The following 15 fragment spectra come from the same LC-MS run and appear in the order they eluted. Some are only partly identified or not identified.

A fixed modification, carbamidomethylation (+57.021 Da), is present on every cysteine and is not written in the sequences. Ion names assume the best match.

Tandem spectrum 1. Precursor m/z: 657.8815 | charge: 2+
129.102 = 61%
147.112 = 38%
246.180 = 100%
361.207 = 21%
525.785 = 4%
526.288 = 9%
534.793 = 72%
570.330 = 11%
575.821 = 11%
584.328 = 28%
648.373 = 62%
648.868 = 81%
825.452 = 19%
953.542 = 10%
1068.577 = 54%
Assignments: 147.112 [y1] | 246.180 [y2] | 361.207 [y3] | 825.452 [b7] | 953.542 [b8] | 1068.577 [b9] | 534.793 [b9²⁺] | 584.328 [b10²⁺] | 129.102 [y1-H2O] | 525.785 [b9-H2O²⁺] | 648.373 [parent-H2O²⁺] | 648.868 [parent-NH3²⁺] | 526.288 [b9-H2O²⁺+i]
Interpretation: QLREQGLKDVK with an M+1 precursor
Assignment confidence: strong
Elemental formula: C56H100N18O18; Measured neutral mass: 1313.748 Da (M+1 peak); Stretches of unproven order: Q1-L7

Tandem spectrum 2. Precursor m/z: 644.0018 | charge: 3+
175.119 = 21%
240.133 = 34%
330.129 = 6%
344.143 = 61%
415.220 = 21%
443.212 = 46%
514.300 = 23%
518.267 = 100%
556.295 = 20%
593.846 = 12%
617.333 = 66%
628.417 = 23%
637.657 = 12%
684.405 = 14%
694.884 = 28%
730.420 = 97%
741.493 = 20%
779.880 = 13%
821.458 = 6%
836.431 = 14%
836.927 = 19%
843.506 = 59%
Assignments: 175.119 [y1] | 514.300 [y4] | 684.405 [y6] | 821.458 [y7] | 779.880 [y13²⁺] | 836.431 [y14²⁺] | 240.133 [b2-H2O] | 836.927 [y14²⁺+i]
Interpretation: EKLMDYAEKHGIPIER with an M+1 precursor
Assignment confidence: strong
Elemental formula: C85H137N23O26S; Measured neutral mass: 1928.984 Da (M+1 peak); Stretches of unproven order: E1-K2, M4-K9, G11-I12, P13-E15

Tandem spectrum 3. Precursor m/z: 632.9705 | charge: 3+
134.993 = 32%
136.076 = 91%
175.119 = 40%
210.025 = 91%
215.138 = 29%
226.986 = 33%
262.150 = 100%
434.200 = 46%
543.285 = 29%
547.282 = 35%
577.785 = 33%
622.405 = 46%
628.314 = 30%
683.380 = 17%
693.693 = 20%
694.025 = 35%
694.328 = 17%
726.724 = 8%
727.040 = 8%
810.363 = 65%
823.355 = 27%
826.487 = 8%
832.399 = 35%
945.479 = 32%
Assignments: 175.119 [y1] | 262.150 [y2] | 434.200 [y4] | 547.282 [y5] | 694.328 [y6] | 823.355 [y7] | 832.399 [b7] | 945.479 [b8] | 136.076 [imm(Y)]
Interpretation: YGIHPTYIQEM[Oxidation]LGDSR with an M+1 precursor
Assignment confidence: very strong
Elemental formula: C83H126N22O27S; Measured neutral mass: 1895.890 Da (M+1 peak); Stretches of unproven order: Y1-Y7, G13-D14

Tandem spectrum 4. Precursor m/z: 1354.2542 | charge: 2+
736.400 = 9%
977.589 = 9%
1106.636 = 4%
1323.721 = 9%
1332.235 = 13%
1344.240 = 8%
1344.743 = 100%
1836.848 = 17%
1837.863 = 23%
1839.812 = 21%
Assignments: 736.400 [y7] | 977.589 [y9] | 1106.636 [y10] | 1344.240 [parent-H2O²⁺] | 1344.743 [parent-NH3²⁺]
Interpretation: VWIFKGEVIGGRQEELKPQAPAPR with an M+2 precursor
Assignment confidence: weak
Measured neutral mass: 2706.494 Da (M+2 peak)

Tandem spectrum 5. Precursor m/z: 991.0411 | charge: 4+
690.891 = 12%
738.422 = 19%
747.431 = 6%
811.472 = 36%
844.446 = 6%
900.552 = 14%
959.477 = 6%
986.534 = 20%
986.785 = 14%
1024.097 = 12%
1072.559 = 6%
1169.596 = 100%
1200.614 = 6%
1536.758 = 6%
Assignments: 844.446 [y8] | 959.477 [y9] | 1072.559 [y10] | 1200.614 [y11] | 1169.596 [y23²⁺] | 690.891 [b13²⁺] | 747.431 [b14²⁺] | 811.472 [b15²⁺] | 1024.097 [b20²⁺] | 738.422 [b14-H2O²⁺]
Interpretation: AHKRPGYVAVTLSLKPTGVAPGDVTDKQLDAVADLAER with an M+2 precursor
Assignment confidence: weak
Measured neutral mass: 3960.135 Da (M+2 peak)

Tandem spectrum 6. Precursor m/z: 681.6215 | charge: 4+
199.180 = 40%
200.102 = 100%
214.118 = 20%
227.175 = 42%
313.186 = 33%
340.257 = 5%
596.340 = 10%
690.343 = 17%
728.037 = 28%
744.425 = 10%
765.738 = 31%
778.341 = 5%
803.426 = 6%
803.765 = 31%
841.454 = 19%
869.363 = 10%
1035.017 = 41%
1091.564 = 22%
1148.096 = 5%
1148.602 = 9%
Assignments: 869.363 [y6] | 1035.017 [y18²⁺] | 690.343 [y18³⁺] | 1091.564 [y19²⁺] | 728.037 [y19³⁺] | 1148.096 [y20²⁺] | 765.738 [y20³⁺] | 803.426 [y21³⁺] | 200.102 [b2] | 313.186 [b3] | 199.180 [int II-CO] | 227.175 [int II] | 340.257 [int IIL] | 803.765 [y21³⁺+i] | 1148.602 [y20²⁺+i]
Interpretation: AQIILLGQSVKVESGTVKDETWYR with an M+3 precursor
Assignment confidence: strong
Elemental formula: C122H198N32O38; Measured neutral mass: 2722.457 Da (M+3 peak); Stretches of unproven order: A1-Q2, G7-K18, D19-R24

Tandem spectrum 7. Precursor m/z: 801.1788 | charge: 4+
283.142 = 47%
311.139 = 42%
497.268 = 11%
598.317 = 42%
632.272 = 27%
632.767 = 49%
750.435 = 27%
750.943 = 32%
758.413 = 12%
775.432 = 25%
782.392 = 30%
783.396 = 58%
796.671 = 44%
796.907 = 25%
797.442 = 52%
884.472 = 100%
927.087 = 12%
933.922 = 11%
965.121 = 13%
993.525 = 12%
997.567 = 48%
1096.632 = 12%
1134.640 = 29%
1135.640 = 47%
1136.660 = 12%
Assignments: 797.442 [y6] | 884.472 [y7] | 997.567 [y8] | 1096.632 [y9] | 775.432 [y14²⁺] | 993.525 [b8] | 497.268 [b8²⁺] | 796.671 [parent-NH3⁴⁺]
Interpretation: MRTSQYLLATQKETPADAVVISHQLMLR with an M+1 precursor
Assignment confidence: weak
Measured neutral mass: 3200.686 Da (M+1 peak)

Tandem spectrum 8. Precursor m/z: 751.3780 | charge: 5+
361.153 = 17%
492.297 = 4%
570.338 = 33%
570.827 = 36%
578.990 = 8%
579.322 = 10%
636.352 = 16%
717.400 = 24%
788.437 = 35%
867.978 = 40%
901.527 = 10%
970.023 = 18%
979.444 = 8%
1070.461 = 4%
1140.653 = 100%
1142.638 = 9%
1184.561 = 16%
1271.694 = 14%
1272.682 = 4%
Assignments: 1184.561 [y12] | 867.978 [y17²⁺] | 578.990 [y17³⁺] | 970.023 [y19²⁺] | 492.297 [b5] | 579.322 [b6] | 1070.461 [b10]
Interpretation: HAVLASESDCLQ[Deamidated]ASTELGFPLIVKPAHEGSSIGMAK with an M+1 precursor
Assignment confidence: very weak
Other possibilities: HAVLASESDCLQASTELGFPLIVKPAHEGSSIGMAK with an M+2 precursor (very weak)
Measured neutral mass: 3751.854 Da (M+1 peak)

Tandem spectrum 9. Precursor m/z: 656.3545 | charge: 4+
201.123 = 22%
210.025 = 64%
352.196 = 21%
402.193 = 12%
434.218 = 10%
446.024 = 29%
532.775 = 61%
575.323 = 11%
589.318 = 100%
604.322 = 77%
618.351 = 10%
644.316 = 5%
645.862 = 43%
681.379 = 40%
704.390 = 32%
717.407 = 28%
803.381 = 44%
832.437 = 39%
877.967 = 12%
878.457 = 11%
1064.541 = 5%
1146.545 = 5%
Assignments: 434.218 [y3] | 604.322 [y5] | 717.407 [y6] | 832.437 [y7] | 1146.545 [y10] | 1064.541 [b10] | 532.775 [b10²⁺] | 589.318 [b11²⁺] | 645.862 [b12²⁺] | 681.379 [b13²⁺] | 878.457 [b8-H2O]
Interpretation: VSHRLTDSPAILAIGEQDLGLQMR with an M+2 precursor
Assignment confidence: strong
Elemental formula: C112H190N34O36S; Measured neutral mass: 2621.389 Da (M+2 peak); Stretches of unproven order: V1-A10, G15-Q17, G20-L21, Q22-R24

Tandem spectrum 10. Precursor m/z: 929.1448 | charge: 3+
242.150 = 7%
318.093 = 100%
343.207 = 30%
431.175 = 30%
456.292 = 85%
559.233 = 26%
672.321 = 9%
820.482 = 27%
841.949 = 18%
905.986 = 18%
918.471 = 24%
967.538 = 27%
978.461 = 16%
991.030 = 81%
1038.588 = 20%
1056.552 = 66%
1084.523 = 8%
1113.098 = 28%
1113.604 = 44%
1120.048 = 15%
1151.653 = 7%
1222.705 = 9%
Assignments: 456.292 [y4] | 820.482 [y7] | 967.538 [y8] | 1038.588 [y9] | 1151.653 [y10] | 1222.705 [y11] | 841.949 [y16²⁺] | 905.986 [y17²⁺] | 991.030 [y19²⁺] | 1056.552 [y20²⁺] | 1113.098 [y21²⁺] | 318.093 [b3] | 431.175 [b4] | 559.233 [b5] | 672.321 [b6] | 242.150 [int LQ] | 1113.604 [y21²⁺+i]
Interpretation: SDDLQLMGLQSSNTAALAFHQVPLAR with an M+2 precursor
Assignment confidence: very strong
Elemental formula: C120H195N35O39S; Measured neutral mass: 2784.413 Da (M+2 peak); Stretches of unproven order: S1-D3, G8-L9, S11-A15, H20-V22, P23-R26

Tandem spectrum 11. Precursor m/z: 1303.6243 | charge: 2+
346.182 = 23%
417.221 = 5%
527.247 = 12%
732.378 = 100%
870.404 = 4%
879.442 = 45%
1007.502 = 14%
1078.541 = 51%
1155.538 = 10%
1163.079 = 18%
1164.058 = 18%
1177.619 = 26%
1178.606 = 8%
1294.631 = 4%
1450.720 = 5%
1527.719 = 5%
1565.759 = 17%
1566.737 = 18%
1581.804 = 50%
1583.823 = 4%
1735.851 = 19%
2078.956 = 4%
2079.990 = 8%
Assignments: 346.182 [y3] | 417.221 [y4] | 732.378 [y7] | 879.442 [y8] | 1007.502 [y9] | 1078.541 [y10] | 1177.619 [y11] | 1450.720 [y13] | 1565.759 [y14] | 1735.851 [y16] | 527.247 [b5] | 870.404 [b8] | 1155.538 [b11] | 1527.719 [b14] | 1294.631 [parent-NH3²⁺]
Interpretation: TPEQASQQGLDCIVAQFPFAANGR with an M+1 precursor
Assignment confidence: strong
Elemental formula: C112H173N33O37S; Measured neutral mass: 2605.234 Da (M+1 peak); Stretches of unproven order: T1-A5, S6-Q8, G9-L10, C12-I13, P18-A20, N22-R24

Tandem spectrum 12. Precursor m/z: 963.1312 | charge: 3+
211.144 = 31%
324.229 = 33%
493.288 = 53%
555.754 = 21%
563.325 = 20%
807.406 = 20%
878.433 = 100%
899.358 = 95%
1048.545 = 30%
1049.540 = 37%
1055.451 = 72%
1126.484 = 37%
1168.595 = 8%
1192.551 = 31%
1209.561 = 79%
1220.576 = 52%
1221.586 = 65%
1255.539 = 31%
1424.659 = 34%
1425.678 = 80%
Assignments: 899.358 [y8] | 1055.451 [y10] | 1126.484 [y11] | 1255.539 [y12] | 555.754 [b10²⁺] | 1209.561 [b11] | 1192.551 [b11-NH3] | 1049.540 [b21-H2O²⁺] | 211.144 [int PL] | 324.229 [int PLL]
Interpretation: QHMSQAAQLDVPLLVEAGVGANWDEAH with an M+1 precursor
Assignment confidence: weak
Measured neutral mass: 2886.372 Da (M+1 peak)

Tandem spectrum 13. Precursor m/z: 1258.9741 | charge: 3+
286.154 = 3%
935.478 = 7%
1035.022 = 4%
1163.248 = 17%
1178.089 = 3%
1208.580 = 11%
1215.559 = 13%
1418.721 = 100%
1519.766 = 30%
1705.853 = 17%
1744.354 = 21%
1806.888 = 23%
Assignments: 935.478 [y8] | 1208.580 [y11] | 1418.721 [y13] | 1519.766 [y14] | 1705.853 [y15] | 1806.888 [y16] | 286.154 [b2] | 1215.559 [b10]
Interpretation: WVPLMMEGRDPNQKLAVTWTPIGTDVNFGEITR with an M+3 precursor
Assignment confidence: weak
Other possibilities: WVPLMMEGRDPNQKLAVTWTPLGTDVNFGEITR with an M+3 precursor (very weak); WVPLMMEGRDPN[Deamidated]QKLAVTWTPIGTDVNFGEITR with an M+2 precursor (very weak)
Measured neutral mass: 3773.900 Da (M+3 peak)

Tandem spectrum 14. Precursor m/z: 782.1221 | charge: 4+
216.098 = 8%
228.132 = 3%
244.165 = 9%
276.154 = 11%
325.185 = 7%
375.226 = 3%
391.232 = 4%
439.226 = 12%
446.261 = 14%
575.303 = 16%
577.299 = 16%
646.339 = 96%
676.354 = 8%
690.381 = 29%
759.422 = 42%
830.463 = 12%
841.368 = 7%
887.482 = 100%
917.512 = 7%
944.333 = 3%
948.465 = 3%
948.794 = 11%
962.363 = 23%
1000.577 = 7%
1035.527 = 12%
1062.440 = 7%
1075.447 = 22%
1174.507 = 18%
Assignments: 244.165 [y2] | 391.232 [y3] | 577.299 [y5] | 690.381 [y6] | 917.512 [y8] | 962.363 [b8] | 1075.447 [b9] | 1174.507 [b10]
Interpretation: SWHDDYSALVVENFGEAQGTNILADFPK with an M+2 precursor
Assignment confidence: moderate
Other possibilities: SWHDDYSALVVEN[Deamidated]FGEAQGTNILADFPK with an M+1 precursor (very weak)
Measured neutral mass: 3124.459 Da (M+2 peak)

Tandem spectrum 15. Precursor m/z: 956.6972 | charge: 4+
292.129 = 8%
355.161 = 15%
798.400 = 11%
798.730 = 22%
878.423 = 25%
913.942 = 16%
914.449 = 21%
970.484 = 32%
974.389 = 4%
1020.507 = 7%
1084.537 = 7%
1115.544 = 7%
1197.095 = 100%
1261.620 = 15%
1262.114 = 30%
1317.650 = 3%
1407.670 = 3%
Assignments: 1115.544 [y9] | 878.423 [y13²⁺] | 913.942 [y14²⁺] | 970.484 [y15²⁺] | 1197.095 [y19²⁺] | 798.400 [y19³⁺] | 1261.620 [y20²⁺] | 292.129 [int YQ] | 355.161 [int QEP] | 798.730 [y19³⁺+i] | 914.449 [y14²⁺+i] | 1262.114 [y20²⁺+i]
Interpretation: EMIEEM[Oxidation]ASAYQEPEQVIAWYYKNDQQLNEVR with an M+3 precursor
Assignment confidence: very weak
Other possibilities: EM[Oxidation]IEEMASAYQEPEQVIAWYYKNDQQLNEVR with an M+3 precursor (very weak)
Measured neutral mass: 3822.760 Da (M+3 peak)

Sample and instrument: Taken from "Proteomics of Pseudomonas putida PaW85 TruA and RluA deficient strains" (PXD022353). Sample from Pseudomonas putida KT2440. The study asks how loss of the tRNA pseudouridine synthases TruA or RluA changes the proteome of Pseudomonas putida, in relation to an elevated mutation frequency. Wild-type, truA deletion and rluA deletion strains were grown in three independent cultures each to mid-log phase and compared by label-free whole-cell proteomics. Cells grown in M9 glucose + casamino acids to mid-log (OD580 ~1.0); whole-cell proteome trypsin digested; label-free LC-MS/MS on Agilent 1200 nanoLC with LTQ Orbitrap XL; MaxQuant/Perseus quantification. Sample conditions: strain: PaW85 (KT2440 isogenic); material: whole cells; genotype: rluA deletion; medium: M9 glucose + casamino acids; time: mid-log phase. The proteins underwent trypsin digestion. What were the spectra measured on? LTQ Orbitrap XL.